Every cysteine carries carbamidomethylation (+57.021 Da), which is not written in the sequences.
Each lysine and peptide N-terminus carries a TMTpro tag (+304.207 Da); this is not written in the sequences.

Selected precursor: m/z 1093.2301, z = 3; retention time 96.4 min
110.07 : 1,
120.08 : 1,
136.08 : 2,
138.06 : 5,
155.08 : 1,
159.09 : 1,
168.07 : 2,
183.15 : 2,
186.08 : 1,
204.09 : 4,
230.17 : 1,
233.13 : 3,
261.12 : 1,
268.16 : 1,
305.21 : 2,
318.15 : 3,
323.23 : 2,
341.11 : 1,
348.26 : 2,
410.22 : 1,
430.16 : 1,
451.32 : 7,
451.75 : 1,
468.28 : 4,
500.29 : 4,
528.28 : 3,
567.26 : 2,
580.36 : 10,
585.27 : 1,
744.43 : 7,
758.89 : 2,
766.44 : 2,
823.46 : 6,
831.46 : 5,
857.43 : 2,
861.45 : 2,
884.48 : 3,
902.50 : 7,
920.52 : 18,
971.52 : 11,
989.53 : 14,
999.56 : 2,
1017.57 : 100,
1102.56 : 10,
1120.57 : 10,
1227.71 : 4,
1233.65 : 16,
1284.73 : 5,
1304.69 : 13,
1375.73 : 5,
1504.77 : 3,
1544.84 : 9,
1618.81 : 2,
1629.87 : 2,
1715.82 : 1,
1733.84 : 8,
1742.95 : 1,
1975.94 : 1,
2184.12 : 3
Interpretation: YLYSASMLAAENDPYGPLPPGWEK 0.99
Formula: C140[13C]14H227N29[15N]4O43S; Calculated monoisotopic mass: 3276.6662 Da; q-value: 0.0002; Neutral mass: 3276.668 Da; Order not fixed by the main ion series: L2-Y3, P14-Y15, P17-L18
Labelled peaks:
  451.32 y1
  580.36 y2
  766.44 y3
  823.46 y4
  920.52 y5
  1017.57 y6
  1227.71 y8
  1284.73 y9
  1544.84 y11
  468.28 b1
  744.43 b3
  831.46 b4
  902.50 b5
  989.53 b6
  1120.57 b7
  1233.65 b8
  1304.69 b9
  1375.73 b10
  1504.77 b11
  1618.81 b12
  1733.84 b13
  451.75 y5-H2O++
  999.56 y6-H2O
  500.29 y6-H2O++
  884.48 b5-H2O
  971.52 b6-H2O
  1102.56 b7-H2O
  1715.82 b13-H2O
  1975.94 b15-H2O
  155.08 GP internal
  233.13 PY-CO internal
  261.12 PY internal
  268.16 GPL internal
  318.15 PYG internal
  430.16 AEND internal
  528.28 PYGPL internal
  567.26 PPGWE internal
  136.08 immonium Y
  159.09 immonium W
  305.21 intact tag

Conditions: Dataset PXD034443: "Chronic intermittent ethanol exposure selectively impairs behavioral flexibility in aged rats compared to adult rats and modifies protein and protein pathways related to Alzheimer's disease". Organism(s): Rattus norvegicus. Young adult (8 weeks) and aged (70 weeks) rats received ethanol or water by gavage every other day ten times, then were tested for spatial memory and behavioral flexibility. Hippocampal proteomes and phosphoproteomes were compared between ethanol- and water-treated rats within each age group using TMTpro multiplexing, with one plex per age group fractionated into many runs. Experimental condition: material: hippocampus; time: aged (70 weeks old at start); tmt mix: ethanol gavage and water gavage rats; fraction: 7. The digesting enzyme was trypsin. Recorded on Q Exactive HF.